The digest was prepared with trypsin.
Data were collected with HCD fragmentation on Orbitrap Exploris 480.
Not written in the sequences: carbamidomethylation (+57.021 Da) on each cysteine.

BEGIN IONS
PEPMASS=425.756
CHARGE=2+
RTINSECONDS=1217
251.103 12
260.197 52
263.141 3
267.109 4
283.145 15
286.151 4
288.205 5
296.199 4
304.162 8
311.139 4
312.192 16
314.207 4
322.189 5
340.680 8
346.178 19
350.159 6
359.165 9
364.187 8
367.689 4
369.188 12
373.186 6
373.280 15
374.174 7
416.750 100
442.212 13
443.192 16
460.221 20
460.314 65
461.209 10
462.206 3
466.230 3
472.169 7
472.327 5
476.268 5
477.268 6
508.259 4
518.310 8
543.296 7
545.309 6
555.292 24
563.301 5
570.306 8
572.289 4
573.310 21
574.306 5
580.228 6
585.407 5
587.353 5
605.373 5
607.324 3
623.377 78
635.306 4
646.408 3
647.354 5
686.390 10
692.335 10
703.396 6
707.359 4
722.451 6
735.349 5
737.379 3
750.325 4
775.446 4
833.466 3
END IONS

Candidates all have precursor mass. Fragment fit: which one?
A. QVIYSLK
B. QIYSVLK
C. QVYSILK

C
Count the b and y ions that match: 4 for A, 2 for B and 6 for C.

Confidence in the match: near certain, 99%
Identified fragments: YS internal (251.103); y2 (260.197); VY internal (263.141); SIL-H2O internal (296.199); y5^2+ (312.192); SIL internal (314.207); YSI-H2O internal (346.178); YSI internal (364.187); b3-H2O (373.186); y3 (373.280); b3-NH3 (374.174); prec-H2O^2+ (416.750); b4-H2O (460.221); y4 (460.314); b4-NH3 (461.209); YSIL internal (477.268); y5 (623.377); b6-H2O (686.390); y6 (722.451)